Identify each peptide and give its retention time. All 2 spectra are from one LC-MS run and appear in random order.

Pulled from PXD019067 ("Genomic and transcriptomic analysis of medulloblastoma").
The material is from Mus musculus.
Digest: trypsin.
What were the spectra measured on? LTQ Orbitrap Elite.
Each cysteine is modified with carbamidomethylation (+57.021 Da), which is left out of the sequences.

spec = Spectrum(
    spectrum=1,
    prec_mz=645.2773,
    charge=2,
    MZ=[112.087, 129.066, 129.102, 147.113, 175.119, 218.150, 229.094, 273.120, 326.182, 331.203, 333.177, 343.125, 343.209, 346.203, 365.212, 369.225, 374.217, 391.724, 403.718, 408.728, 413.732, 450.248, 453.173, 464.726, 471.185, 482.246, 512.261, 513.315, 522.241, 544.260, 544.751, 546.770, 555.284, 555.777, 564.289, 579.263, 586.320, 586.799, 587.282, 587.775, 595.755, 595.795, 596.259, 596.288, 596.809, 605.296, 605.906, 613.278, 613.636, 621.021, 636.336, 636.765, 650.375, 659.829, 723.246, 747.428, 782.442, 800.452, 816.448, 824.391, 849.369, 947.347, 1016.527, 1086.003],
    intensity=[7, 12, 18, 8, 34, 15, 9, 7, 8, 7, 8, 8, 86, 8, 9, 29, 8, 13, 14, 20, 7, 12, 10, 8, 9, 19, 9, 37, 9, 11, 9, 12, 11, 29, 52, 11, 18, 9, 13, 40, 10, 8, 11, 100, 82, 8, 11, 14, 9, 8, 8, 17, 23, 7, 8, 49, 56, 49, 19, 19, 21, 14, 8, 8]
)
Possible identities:
1. NNM[+15.9949]S[+79.9663]PHGIPAR | 99%
Assigned peaks: [(175.12, "y1 +R"), (343.21, "y3 +PA"), (513.32, "y5 +GI"), (650.38, "y6 +H"), (747.43, "y7 +P"), (374.22, "y7 2+"), (229.09, "b2 +NN"), (947.35, "b8"), (326.18, "y3-NH3"), (816.45, "y8-H3PO4"), (408.73, "y8-H3PO4 2+"), (482.25, "y9-H3PO4 2+"), (849.37, "b8-H3PO4"), (596.29, "precursor-H3PO4 2+"), (613.28, "precursor-CH4SO 2+"), (636.77, "precursor-NH3 2+"), (112.09, "imm. R-NH3")]
Recorded at 33.8 min

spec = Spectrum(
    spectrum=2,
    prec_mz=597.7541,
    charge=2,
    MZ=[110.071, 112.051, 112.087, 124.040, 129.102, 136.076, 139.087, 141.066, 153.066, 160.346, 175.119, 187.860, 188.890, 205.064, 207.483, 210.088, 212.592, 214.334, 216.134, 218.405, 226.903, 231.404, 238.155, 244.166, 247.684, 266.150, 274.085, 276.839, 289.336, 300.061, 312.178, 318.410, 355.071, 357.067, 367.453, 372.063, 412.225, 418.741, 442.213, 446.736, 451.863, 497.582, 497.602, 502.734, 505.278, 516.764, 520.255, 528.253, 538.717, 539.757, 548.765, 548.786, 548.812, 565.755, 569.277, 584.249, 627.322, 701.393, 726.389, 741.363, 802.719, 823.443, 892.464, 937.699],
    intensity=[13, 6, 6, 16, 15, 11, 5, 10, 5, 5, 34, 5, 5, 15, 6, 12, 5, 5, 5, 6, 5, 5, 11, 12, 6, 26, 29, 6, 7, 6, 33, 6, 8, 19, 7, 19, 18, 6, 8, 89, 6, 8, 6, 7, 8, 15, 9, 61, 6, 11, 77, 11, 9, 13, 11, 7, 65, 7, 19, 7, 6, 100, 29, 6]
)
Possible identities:
1. GM[+15.9949]S[+79.9663]PVVSEHR | 99%
Assigned peaks: [(175.12, "y1 +R"), (312.18, "y2 +H"), (528.25, "y4 +SE"), (627.32, "y5 +V"), (726.39, "y6 +V"), (823.44, "y7 +P"), (412.23, "y7 2+"), (205.06, "b2 +GM[+15.9949]"), (372.06, "b3 +S[+79.9663]"), (892.46, "y8-H3PO4"), (446.74, "y8-H3PO4 2+"), (520.26, "y9-H3PO4 2+"), (141.07, "b2-CH4SO"), (274.09, "b3-H3PO4"), (569.28, "b6-H3PO4"), (548.77, "precursor-H3PO4 2+"), (565.76, "precursor-CH4SO 2+"), (110.07, "imm. H"), (112.09, "imm. R-NH3")]
Recorded at 28.8 min